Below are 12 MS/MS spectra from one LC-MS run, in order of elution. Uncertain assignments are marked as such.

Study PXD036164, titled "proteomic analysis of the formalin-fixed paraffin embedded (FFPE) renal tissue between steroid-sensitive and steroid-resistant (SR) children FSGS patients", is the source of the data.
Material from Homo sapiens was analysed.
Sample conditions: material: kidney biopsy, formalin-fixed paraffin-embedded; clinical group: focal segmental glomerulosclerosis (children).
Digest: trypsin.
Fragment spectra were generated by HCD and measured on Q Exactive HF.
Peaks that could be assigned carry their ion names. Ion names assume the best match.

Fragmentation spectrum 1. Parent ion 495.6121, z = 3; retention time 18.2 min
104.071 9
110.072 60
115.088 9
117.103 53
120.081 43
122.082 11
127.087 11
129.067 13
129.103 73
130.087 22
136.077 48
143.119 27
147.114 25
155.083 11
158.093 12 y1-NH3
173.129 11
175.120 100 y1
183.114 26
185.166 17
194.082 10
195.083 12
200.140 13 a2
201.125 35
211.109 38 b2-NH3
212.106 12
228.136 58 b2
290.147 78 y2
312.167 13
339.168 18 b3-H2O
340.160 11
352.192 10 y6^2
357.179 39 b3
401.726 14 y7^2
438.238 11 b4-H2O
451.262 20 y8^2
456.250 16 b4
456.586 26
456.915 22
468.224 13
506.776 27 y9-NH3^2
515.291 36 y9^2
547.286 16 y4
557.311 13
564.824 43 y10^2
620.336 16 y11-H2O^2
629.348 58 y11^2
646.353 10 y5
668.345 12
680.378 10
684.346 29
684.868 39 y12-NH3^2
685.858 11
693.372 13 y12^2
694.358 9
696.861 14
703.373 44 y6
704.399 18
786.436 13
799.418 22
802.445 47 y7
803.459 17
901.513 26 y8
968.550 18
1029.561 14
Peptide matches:
  VQEVQVVGVK[+14.0157]DDR | 0.75
  VQEVQVVGVKD[+14.0157]DR | 0.15
From protein: Medium-chain acyl-CoA ligase ACSF2, mitochondrial (ACSF2, Q96CM8); Precursor neutral mass: 1483.814 Da

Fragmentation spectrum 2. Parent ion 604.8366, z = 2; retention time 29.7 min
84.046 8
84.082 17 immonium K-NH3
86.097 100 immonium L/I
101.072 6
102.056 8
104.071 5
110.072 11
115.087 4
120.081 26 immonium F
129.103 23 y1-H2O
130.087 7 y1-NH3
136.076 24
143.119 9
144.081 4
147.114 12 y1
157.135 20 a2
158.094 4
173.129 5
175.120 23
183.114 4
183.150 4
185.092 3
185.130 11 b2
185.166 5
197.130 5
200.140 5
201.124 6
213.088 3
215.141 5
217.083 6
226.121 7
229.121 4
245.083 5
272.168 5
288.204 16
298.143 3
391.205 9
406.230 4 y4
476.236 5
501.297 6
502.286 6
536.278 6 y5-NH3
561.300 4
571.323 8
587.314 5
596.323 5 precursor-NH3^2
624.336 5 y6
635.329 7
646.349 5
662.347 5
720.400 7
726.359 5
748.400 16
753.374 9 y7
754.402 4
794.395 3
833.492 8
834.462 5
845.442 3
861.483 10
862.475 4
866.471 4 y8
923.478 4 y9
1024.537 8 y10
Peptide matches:
  AITGIQ[+0.9840]AFTASK | 0.99
From protein: Glutaryl-CoA dehydrogenase, mitochondrial (GCDH, Q92947); Precursor neutral mass: 1207.659 Da; Residues whose order the peaks leave open: A1-I2, A7-F8, T9-S11

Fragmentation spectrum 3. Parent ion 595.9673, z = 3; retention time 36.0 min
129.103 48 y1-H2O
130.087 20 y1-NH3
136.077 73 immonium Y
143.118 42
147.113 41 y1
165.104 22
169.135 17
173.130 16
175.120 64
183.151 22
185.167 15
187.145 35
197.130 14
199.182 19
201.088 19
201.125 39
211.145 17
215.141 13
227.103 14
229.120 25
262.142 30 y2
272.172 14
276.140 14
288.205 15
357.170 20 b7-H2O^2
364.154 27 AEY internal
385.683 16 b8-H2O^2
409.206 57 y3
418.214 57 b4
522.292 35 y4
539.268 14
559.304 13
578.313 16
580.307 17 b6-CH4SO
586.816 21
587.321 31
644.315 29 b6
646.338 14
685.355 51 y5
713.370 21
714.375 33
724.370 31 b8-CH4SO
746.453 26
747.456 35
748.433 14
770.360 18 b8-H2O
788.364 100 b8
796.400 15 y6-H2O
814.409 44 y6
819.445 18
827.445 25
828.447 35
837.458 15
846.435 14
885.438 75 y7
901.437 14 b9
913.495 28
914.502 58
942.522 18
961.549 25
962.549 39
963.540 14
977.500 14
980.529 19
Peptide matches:
  K[+14.0157]M[+15.9949]GAPESGLAEYLFDK | 0.85
From protein: Ferritin heavy chain (FTH1, P02794); Precursor neutral mass: 1784.880 Da; Residues whose order the peaks leave open: K1-A4, P5-E6, S7-G8

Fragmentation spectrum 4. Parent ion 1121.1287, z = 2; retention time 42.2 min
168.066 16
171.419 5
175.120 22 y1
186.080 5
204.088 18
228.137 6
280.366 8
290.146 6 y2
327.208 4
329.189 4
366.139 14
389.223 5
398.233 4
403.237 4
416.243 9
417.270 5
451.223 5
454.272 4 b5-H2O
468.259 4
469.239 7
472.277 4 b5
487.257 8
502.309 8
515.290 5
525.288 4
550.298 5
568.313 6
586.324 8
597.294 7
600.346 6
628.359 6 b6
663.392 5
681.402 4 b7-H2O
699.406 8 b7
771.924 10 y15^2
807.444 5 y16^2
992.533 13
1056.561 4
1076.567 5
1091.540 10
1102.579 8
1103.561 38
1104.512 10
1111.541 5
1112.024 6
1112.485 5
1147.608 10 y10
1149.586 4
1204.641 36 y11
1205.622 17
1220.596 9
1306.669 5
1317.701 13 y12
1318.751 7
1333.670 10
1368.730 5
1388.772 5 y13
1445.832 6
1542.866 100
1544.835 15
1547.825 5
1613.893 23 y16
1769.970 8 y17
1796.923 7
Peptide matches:
  VISTAK[+27.9949]APGAIGPYSQAVLVDR | 0.40
Precursor neutral mass: 2240.243 Da

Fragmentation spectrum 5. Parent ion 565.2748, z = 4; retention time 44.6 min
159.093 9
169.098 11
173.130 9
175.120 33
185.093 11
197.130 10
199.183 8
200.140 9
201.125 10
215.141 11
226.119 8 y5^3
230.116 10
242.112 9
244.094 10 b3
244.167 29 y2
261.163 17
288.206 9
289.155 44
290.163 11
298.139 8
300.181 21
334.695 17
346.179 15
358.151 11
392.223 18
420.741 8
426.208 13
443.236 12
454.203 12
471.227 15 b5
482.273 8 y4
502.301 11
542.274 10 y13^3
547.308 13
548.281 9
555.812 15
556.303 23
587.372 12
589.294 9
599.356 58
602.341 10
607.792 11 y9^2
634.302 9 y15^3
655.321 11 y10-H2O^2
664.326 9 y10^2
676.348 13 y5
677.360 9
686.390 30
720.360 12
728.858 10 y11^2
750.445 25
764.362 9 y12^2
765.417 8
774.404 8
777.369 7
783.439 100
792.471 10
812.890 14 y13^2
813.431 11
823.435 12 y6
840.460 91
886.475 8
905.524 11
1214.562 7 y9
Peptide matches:
  GGENIYPAELEDFFH[+57.0215]THPK | 0.70
Precursor neutral mass: 2257.070 Da

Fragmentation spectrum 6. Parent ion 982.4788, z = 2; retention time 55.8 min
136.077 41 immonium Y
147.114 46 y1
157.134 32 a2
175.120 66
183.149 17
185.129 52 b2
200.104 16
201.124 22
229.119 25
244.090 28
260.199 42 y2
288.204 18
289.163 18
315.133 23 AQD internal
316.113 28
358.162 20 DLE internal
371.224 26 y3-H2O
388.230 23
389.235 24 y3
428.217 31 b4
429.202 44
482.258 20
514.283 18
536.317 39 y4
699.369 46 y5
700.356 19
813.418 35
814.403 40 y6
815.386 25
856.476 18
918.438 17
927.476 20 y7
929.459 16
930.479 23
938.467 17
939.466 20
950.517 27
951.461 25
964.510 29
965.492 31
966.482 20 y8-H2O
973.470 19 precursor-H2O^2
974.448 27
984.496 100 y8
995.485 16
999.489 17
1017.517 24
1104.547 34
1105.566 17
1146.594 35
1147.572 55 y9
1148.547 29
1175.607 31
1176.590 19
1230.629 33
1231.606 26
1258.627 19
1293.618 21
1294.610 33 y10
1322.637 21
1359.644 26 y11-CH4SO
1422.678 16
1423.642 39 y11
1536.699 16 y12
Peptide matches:
  IAQDLEM[+15.9949]YGIN[+0.9840]YFEIK | 0.95
From protein: Ezrin (EZR, P15311); Precursor neutral mass: 1962.943 Da; Residues whose order the peaks leave open: I1-A2, Q3-D4

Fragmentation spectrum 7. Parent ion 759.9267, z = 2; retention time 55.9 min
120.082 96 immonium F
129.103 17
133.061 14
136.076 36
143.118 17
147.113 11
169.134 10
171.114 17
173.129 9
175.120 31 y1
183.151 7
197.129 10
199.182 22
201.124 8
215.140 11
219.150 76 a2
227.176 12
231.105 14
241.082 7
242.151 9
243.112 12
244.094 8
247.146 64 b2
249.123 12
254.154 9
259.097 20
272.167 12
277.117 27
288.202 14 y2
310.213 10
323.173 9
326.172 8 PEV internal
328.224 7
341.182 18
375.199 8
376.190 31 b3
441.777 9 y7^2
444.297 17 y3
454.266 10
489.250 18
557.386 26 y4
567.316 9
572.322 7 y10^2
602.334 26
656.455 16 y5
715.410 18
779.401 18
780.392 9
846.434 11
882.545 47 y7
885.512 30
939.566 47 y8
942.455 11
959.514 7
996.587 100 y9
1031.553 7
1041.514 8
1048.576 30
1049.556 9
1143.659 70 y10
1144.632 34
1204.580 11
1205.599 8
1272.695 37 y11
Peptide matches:
  VFEFGGPEVLK[+27.9949]LR | 0.90
From protein: Quinone oxidoreductase (CRYZ, Q08257); Precursor neutral mass: 1517.839 Da; Residues whose order the peaks leave open: V1-F2, P7-E8

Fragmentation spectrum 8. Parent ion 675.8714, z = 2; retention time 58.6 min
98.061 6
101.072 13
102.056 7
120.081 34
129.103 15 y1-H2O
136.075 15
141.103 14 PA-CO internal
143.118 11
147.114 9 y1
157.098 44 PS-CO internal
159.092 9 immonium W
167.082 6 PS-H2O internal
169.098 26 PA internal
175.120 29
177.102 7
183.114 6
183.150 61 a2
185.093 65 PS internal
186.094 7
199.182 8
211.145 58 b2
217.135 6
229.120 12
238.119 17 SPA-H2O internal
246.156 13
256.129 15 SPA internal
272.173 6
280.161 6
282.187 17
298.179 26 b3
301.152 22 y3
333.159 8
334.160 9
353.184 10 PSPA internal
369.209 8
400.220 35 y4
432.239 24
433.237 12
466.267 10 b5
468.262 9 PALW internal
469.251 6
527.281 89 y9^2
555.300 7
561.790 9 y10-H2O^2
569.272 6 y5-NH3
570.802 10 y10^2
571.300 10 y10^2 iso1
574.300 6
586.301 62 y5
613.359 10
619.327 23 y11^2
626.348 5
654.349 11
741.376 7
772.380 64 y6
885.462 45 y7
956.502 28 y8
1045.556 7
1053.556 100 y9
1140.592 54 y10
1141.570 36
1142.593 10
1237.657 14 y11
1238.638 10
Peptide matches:
  LPSPALWWVN[-17.0265]GK | 0.65
Precursor neutral mass: 1349.728 Da

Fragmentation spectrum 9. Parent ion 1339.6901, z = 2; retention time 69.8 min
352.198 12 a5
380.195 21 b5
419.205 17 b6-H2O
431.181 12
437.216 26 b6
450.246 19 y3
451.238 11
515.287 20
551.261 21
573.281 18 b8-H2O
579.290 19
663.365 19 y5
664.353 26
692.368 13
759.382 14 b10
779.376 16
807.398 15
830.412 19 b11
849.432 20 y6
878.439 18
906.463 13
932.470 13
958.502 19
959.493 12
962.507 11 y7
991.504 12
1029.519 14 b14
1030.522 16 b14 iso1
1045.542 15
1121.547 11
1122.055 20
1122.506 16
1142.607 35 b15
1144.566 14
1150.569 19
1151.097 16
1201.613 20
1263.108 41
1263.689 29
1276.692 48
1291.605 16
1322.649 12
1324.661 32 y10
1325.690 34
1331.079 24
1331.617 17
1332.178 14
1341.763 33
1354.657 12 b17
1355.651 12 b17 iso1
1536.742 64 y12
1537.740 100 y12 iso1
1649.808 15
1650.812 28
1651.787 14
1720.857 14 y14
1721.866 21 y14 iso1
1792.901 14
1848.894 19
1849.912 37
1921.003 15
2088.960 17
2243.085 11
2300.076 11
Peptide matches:
  PGPGAGPGPAAGAALPDQSFLWNVFQR | 0.90
From protein: Programmed cell death protein 6 (PDCD6, O75340); Precursor neutral mass: 2677.366 Da; Residues whose order the peaks leave open: P1-A5, P7-A10, G12-A13, P16-D17, Q18-F20, N23-V24, F25-R27

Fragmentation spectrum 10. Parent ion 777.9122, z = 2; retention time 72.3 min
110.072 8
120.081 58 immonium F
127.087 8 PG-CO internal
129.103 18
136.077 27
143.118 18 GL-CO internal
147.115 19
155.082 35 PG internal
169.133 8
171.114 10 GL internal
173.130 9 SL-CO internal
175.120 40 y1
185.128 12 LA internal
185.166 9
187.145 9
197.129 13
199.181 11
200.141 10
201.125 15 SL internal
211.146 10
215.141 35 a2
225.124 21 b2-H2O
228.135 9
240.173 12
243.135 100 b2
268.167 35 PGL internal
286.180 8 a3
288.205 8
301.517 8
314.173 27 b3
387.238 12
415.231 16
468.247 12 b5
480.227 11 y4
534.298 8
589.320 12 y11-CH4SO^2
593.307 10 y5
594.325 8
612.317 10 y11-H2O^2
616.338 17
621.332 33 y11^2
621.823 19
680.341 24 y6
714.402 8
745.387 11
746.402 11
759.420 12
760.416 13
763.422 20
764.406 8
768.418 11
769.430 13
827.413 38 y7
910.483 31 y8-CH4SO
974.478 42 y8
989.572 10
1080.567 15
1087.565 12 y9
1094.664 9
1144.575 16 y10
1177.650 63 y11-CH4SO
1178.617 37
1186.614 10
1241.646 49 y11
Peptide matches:
  [+27.9949]-TLAPGLFFSLM[+15.9949]ASR | 0.85
From protein: Dehydrogenase/reductase SDR family member 7B (DHRS7B, Q6IAN0); Precursor neutral mass: 1553.810 Da; Residues whose order the peaks leave open: T1-L2, M11-S13

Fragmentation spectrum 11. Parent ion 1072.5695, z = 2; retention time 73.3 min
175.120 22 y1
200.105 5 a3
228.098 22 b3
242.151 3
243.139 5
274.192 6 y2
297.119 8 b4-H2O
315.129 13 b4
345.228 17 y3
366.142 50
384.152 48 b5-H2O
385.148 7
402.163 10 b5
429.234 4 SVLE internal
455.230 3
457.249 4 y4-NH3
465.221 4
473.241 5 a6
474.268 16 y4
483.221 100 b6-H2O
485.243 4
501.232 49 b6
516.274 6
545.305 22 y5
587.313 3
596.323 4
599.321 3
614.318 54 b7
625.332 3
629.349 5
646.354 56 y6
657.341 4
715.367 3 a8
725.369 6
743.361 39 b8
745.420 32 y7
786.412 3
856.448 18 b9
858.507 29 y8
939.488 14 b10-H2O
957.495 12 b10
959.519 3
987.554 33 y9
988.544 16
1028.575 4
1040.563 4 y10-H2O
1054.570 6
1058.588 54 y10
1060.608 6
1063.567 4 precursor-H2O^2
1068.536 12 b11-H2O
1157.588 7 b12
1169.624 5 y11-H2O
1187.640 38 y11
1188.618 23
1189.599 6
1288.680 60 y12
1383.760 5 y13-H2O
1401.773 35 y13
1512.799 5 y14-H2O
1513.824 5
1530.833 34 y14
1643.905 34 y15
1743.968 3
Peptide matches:
  [+27.9949]-GAASSVLELTEAELVTAEAVR | 0.90
From protein: Cytosolic 10-formyltetrahydrofolate dehydrogenase (ALDH1L1, O75891); Precursor neutral mass: 2143.124 Da; Residues whose order the peaks leave open: G1-A3

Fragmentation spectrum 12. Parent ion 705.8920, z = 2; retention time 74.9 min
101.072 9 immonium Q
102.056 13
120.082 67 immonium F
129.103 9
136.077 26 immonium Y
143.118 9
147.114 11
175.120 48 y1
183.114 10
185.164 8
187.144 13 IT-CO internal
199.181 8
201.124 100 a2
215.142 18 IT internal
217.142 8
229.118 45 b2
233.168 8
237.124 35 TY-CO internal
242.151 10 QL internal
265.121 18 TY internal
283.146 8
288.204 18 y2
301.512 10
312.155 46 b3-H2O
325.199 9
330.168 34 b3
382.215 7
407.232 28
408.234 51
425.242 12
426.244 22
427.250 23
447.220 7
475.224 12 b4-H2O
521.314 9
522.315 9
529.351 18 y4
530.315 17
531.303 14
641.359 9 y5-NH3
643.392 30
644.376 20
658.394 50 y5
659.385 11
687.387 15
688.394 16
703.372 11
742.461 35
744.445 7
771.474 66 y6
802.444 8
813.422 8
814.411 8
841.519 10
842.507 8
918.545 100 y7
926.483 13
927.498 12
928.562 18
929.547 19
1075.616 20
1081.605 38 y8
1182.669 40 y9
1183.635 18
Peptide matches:
  DITYFIQ[+0.9840]QLLR | 0.95
Precursor neutral mass: 1409.769 Da; Residues whose order the peaks leave open: D1-I2, Q8-L9